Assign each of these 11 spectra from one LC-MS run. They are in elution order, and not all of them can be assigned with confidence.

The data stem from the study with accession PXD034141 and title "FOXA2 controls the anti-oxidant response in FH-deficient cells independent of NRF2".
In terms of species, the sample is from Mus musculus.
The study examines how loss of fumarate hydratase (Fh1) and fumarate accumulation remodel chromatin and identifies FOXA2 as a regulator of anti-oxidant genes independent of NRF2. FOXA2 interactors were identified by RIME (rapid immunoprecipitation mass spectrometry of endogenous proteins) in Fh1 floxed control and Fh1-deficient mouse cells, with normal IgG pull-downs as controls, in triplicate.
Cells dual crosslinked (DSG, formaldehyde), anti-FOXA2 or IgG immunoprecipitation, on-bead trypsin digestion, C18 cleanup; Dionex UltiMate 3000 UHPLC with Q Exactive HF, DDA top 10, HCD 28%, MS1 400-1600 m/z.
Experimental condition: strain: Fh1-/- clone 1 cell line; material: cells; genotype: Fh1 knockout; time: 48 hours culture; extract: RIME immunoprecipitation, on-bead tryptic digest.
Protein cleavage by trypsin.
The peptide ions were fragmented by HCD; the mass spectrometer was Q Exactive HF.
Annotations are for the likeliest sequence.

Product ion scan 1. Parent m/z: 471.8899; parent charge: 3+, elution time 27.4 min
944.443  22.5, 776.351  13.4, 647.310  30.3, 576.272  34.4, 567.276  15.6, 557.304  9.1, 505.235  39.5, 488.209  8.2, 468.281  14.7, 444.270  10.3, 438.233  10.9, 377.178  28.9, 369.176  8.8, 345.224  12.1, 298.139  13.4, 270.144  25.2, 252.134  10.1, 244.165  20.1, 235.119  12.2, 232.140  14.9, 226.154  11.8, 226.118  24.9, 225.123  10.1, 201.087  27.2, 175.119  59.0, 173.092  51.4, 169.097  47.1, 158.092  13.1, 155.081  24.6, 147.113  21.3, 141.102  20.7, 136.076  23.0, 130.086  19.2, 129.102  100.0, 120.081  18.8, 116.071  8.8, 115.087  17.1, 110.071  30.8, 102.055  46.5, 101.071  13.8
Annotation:
175.119	y1
377.178	y3
505.235	y4
576.272	y5
647.310	y6
776.351	y7
944.443	y9
201.087	b2
298.139	b3
369.176	b4
567.276	b6
158.092	y1-NH3
488.209	y4-NH3
173.092	a2
270.144	a3
141.102	int PA-CO
169.097	int PA
438.233	int PATPA
101.071	imm(Q)
102.055	imm(E)
Putative peptide: AEPATPAEAAQSDR (prob. 99%)

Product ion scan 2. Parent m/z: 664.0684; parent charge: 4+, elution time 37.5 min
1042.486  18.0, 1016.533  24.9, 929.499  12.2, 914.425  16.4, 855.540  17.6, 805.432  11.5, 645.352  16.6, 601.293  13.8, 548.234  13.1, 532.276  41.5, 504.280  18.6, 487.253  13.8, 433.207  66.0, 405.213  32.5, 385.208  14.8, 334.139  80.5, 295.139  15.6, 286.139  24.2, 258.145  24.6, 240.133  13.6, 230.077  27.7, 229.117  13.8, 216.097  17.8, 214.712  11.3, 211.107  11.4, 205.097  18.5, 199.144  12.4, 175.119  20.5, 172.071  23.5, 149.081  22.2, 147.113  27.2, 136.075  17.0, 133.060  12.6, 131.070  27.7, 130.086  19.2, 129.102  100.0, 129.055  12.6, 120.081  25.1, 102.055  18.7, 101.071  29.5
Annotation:
147.113	y1
805.432	y7
216.097	b2
601.293	b5
129.102	y1-H2O
130.086	y1-NH3
258.145	y2-NH3
532.276	y9-H2O(2+)
101.071	imm(Q)
102.055	imm(E)
120.081	imm(F)
Putative peptide: NTQKEPISDNQGMEEFKESSVQK (prob. 60%)

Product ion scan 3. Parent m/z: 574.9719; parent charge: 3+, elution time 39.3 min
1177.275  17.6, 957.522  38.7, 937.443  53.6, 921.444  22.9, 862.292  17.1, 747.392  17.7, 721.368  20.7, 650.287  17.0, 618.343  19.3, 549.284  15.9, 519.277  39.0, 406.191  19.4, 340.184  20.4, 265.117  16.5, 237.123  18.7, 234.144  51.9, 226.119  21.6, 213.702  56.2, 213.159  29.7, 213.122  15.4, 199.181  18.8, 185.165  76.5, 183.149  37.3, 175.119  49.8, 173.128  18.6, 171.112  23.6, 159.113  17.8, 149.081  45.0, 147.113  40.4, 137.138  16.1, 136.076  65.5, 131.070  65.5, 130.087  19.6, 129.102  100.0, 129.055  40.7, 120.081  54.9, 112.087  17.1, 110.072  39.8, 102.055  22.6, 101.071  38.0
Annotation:
147.113	y1
234.144	y2
406.191	y4
519.277	y5
618.343	y6
747.392	y7
957.522	y9
129.102	y1-H2O
130.087	y1-NH3
340.184	int PLE
101.071	imm(Q)
102.055	imm(E)
110.072	imm(H)
Putative peptide: THKDGVQPLEVLGDSK (prob. 90%)

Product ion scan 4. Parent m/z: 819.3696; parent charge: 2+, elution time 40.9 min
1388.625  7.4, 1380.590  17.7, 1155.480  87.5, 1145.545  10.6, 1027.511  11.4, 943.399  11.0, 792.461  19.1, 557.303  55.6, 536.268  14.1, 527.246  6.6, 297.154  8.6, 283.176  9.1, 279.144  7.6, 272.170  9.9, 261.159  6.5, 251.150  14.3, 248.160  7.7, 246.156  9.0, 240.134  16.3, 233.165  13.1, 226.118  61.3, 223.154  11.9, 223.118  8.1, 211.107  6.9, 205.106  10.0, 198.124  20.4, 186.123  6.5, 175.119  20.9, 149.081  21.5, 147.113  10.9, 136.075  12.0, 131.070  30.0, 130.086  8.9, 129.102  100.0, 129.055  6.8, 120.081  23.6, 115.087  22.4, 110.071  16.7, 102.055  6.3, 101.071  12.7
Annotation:
175.119	y1
536.268	y4
943.399	y7
1155.480	y9
1380.590	y11
240.134	b2-H2O
102.055	a1
101.071	imm(Q)
136.075	imm(Y)
Putative peptide: EKPQPDEYDMMVR (prob. 90%)

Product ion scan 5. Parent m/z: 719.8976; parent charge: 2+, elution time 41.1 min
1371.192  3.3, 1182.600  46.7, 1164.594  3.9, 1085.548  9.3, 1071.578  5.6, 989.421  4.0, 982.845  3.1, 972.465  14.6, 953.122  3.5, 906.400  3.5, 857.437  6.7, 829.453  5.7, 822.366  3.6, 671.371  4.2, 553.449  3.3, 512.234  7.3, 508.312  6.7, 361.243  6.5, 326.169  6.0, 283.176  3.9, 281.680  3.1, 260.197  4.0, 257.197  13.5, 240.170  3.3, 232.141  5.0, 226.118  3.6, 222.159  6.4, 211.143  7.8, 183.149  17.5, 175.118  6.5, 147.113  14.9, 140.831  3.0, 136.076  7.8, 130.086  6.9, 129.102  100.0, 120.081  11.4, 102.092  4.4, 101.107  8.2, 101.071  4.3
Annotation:
147.113	y1
260.197	y2
361.243	y3
508.312	y4
671.371	y5
857.437	y7
972.465	y8
1085.548	y9
1182.600	y10
257.197	b2
129.102	y1-H2O
130.086	y1-NH3
1164.594	y10-H2O
240.170	b2-NH3
101.107	a1
183.149	int PL-CO
211.143	int PL
326.169	int PLD
512.234	int PLDGE
120.081	imm(F)
136.076	imm(Y)
Putative peptide: KKPLDGEYFTLK (prob. 99%)

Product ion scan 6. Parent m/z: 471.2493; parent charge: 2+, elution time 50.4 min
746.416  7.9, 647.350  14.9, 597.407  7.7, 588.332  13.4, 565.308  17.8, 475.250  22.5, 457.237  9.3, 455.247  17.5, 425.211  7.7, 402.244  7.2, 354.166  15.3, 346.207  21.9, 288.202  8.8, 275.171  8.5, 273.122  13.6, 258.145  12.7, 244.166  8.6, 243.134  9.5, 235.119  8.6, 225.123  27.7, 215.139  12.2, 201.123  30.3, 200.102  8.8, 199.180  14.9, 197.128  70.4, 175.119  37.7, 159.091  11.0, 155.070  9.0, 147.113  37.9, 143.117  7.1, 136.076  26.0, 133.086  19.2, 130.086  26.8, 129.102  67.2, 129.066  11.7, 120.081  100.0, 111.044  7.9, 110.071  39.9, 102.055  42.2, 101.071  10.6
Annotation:
147.113	y1
275.171	y2
346.207	y3
475.250	y4
588.332	y5
225.123	b2
354.166	b3
129.102	y1-H2O
130.086	y1-NH3
258.145	y2-NH3
457.237	y4-H2O
197.128	a2
101.071	imm(Q)
102.055	imm(E)
Putative peptide: [Gln->pyro-Glu]-QLELEAQK (prob. 99%)

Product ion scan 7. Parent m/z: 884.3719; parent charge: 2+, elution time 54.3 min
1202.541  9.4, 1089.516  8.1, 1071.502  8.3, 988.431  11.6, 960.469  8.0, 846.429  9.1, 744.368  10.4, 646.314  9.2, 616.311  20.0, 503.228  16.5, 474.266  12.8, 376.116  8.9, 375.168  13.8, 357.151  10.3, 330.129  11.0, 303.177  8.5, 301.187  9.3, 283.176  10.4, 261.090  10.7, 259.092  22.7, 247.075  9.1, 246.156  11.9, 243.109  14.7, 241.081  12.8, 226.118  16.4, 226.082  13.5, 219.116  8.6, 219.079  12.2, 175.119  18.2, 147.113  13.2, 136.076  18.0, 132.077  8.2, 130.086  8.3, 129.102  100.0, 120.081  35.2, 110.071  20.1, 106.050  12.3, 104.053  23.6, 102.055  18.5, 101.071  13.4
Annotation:
106.050	y1
375.168	b3
503.228	b4
616.311	b5
744.368	b6
988.431	b8
1202.541	b10
219.116	a2
330.129	int DVD
376.116	int DME
101.071	imm(Q)
102.055	imm(E)
104.053	imm(M)
Putative peptide: M[Oxidation]VQQLQEDVDMEEAS (prob. 99%)

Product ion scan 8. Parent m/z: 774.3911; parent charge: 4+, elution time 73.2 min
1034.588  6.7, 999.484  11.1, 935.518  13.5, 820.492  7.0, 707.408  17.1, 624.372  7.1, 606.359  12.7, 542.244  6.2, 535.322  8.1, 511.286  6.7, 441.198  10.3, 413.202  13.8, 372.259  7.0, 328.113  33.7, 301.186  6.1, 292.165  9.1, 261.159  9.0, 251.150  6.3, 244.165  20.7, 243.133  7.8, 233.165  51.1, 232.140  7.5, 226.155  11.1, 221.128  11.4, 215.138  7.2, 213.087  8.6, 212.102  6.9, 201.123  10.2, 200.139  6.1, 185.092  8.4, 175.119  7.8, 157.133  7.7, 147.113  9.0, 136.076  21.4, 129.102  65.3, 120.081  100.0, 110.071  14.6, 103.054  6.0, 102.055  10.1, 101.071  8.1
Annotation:
147.113	y1
244.165	y2
372.259	y3
535.322	y4
606.359	y5
707.408	y6
820.492	y7
935.518	y8
1034.588	y9
261.159	b2
129.102	y1-H2O
226.155	y2-H2O
233.165	a2
185.092	int PD-CO
213.087	int PD
215.138	int IT
243.133	int LE
292.165	int YK
328.113	int PDD
441.198	int IPDD
511.286	int PKDVA
542.244	int PDDIT
624.372	int PKDVAL
102.055	imm(E)
120.081	imm(F)
136.076	imm(Y)
Putative peptide: FIPDDITFDDEPKDVALEVDLTAYKPK (prob. 90%)

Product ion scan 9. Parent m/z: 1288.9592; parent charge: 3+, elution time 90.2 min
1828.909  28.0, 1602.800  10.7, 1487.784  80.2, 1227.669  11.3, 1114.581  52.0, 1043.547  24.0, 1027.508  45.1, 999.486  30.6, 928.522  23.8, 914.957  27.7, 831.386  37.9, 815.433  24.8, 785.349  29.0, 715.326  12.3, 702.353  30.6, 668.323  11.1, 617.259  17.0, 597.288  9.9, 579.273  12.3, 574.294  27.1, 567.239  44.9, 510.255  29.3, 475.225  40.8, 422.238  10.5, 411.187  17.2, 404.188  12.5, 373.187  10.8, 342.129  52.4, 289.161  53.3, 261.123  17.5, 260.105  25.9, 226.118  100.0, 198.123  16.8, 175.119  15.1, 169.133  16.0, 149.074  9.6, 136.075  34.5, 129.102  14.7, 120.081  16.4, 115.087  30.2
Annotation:
175.119	y1
289.161	y2
404.188	y3
475.225	y4
574.294	y5
702.353	y6
815.433	y7
928.522	y8
1043.547	y9
1114.581	y10
1227.669	y11
1487.784	y13
1602.800	y14
1828.909	y16
914.957	y16(2+)
1027.508	y18(2+)
260.105	b2
373.187	b3
617.259	b5
785.349	b7
198.123	int PQ-CO
226.118	int PQ
261.123	int YP
342.129	int DEP
411.187	int PPSE
422.238	int PVPQ
510.255	int PPSEV
567.239	int PQPED
579.273	int PAPPSE
597.288	int PPSEVS
715.326	int PEDPYI
136.075	imm(Y)
Putative peptide: MQIDEPAPPSEVSAYPVPQPEDPYIADLLQVADNR (prob. 99%)

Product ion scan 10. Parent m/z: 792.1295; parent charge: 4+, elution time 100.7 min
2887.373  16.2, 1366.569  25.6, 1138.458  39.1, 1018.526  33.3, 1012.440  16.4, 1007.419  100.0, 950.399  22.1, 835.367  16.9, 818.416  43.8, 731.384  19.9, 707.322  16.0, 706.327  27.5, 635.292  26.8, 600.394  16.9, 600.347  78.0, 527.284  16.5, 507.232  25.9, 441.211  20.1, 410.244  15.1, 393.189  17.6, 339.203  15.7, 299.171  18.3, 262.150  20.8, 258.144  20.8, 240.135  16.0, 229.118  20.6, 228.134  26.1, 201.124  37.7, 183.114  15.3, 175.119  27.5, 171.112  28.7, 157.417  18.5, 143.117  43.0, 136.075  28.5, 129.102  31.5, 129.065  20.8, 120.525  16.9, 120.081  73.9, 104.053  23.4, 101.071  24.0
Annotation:
175.119	y1
262.150	y2
393.189	y3
507.232	y4
635.292	y5
706.327	y6
835.367	y7
950.399	y8
1007.419	y9
1138.458	y10
1366.569	y12
171.112	b2
258.144	b3
240.135	b3-H2O
339.203	b4-H2O
143.117	a2
129.065	int GA
183.114	int LS-H2O
201.124	int LS
228.134	int QV
299.171	int QVA
101.071	imm(Q)
104.053	imm(M)
120.081	imm(F)
Putative peptide: GLSVSGAGGAFEQQVAGAVLDLMGDEAQNMSR (prob. 90%)
Likely co-fragmented peptide: DLSAAGIGLLAAATQSLSMPASLGR (3+, m/z 791.09): b2 229.118, y6 600.347, y7 731.384, y8 818.416, y10 1018.526

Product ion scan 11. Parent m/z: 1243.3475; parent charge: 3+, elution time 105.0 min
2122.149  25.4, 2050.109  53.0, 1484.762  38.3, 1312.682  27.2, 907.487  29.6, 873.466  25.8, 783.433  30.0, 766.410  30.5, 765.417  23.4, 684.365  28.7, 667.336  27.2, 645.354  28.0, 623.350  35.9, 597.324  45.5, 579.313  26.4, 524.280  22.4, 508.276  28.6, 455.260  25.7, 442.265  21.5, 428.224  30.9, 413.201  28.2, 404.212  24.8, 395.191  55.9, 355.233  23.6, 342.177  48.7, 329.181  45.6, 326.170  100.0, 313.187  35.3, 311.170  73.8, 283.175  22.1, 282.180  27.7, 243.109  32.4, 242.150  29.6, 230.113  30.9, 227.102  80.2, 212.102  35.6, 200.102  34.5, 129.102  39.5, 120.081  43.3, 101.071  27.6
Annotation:
907.487	y7
1312.682	y10
1484.762	y12
2050.109	y17
230.113	b3
329.181	b4
442.265	b5
684.365	b7
783.433	b8
129.102	y1-H2O
212.102	b3-H2O
311.170	b4-H2O
667.336	b7-NH3
765.417	b8-H2O
766.410	b8-NH3
282.180	int IAP
326.170	int VPE
342.177	int NQV
413.201	int SVPE
455.260	int VINQ
597.324	int PEVSIA
101.071	imm(Q)
120.081	imm(F)
Putative peptide: AASVINQVLSVPEVSIAPLLELTAYEIFEQDLKK (prob. 90%)